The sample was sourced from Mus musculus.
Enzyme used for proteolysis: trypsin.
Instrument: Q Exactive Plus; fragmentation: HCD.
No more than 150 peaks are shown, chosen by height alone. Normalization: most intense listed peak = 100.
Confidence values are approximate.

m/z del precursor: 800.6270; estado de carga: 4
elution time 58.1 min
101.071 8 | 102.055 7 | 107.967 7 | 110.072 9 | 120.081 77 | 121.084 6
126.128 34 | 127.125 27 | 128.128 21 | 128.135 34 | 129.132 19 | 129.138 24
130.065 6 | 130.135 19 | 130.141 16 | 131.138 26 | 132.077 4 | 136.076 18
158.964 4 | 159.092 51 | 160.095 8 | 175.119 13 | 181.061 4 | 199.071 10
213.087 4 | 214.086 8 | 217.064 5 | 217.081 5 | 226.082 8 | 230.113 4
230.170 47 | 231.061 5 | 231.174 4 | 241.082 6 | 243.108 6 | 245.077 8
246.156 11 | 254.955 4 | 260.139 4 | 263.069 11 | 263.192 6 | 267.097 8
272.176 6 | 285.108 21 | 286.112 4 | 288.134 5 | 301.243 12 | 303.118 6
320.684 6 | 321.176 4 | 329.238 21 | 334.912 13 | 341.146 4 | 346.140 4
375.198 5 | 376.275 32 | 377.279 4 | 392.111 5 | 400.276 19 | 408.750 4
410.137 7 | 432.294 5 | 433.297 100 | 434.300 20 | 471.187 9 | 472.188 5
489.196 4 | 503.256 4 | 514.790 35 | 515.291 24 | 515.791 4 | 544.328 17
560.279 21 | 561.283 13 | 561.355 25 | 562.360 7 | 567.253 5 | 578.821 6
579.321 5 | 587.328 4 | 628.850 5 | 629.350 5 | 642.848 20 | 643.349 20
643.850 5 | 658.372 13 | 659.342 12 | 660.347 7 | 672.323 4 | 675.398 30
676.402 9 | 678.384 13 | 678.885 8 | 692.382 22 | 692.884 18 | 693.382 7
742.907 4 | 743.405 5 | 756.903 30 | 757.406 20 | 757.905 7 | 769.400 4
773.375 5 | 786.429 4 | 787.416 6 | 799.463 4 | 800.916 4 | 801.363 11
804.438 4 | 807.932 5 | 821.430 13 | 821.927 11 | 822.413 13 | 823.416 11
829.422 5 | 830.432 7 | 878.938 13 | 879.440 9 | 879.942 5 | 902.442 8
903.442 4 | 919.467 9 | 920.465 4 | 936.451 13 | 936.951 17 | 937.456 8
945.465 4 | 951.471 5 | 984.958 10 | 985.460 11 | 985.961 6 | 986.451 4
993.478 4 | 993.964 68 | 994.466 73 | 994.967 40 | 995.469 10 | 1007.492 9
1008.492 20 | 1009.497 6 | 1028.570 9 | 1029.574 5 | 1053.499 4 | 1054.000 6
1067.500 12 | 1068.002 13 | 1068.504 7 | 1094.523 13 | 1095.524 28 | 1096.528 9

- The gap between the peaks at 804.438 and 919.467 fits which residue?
  Here the gap is 115.029, a match for aspartate (D) with its residue mass of 115.027.

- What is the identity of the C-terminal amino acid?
  Lysine [K].

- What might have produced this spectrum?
  (tmt)-VAPYRPDQQVEEDDDFM(ox)DENQGK(tmt)
Confidence in the match: almost certain, 99%

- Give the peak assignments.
  immonium Q: 101.071
immonium E: 102.055
immonium F: 120.081
immonium F+i: 121.084
tag reporter: 126.128
tag reporter: 127.125
tag reporter: 128.128
tag reporter: 128.135
tag reporter: 129.132
tag reporter: 129.138
tag reporter: 130.135
tag reporter: 130.141
tag reporter: 131.138
immonium Y: 136.076
internal PD: 213.087
internal ED-CO: 217.081
tag ion: 230.170
internal DD: 231.061
tag ion+i: 231.174
internal NQ: 243.108
internal ED: 245.077
internal M(ox)D: 263.069
a1: 301.243
b1: 329.238
internal PDQ: 341.146
y1: 376.275
y1+i: 377.279
internal M(ox)DE: 392.111
b2: 400.276
b5²⁺: 408.750
internal DFM(ox): 410.137
y2: 433.297
y2+i: 434.300
b7²⁺: 514.790
b7²⁺+i: 515.291
b7²⁺+2i: 515.791
y3-NH3: 544.328
y3: 561.355
y3+i: 562.360
b8²⁺: 578.821
b8²⁺+i: 579.321
b9²⁺: 642.848
b9²⁺+i: 643.349
b9²⁺+2i: 643.850
y4-NH3: 658.372
y4: 675.398
y4+i: 676.402
b10²⁺: 692.382
b10²⁺+i: 692.884
b10²⁺+2i: 693.382
b11²⁺: 756.903
b11²⁺+i: 757.406
b11²⁺+2i: 757.905
y5-H2O: 786.429
y5-NH3: 787.416
y5: 804.438
b12²⁺: 821.430
b12²⁺+i: 821.927
b13²⁺: 878.938
b13²⁺+i: 879.440
b13²⁺+2i: 879.942
y6-NH3: 902.442
y6-NH3+i: 903.442
y6: 919.467
y6+i: 920.465
b14²⁺: 936.451
b14²⁺+i: 936.951
b14²⁺+2i: 937.456
b15-H2O²⁺: 984.958
b15-H2O²⁺+i: 985.460
b15-H2O²⁺+2i: 985.961
b15²⁺: 993.964
b15²⁺+i: 994.466
b15²⁺+2i: 994.967
b15²⁺+3i: 995.469
b7: 1028.570
b7+i: 1029.574
b16²⁺: 1067.500
b16²⁺+i: 1068.002
b16²⁺+2i: 1068.504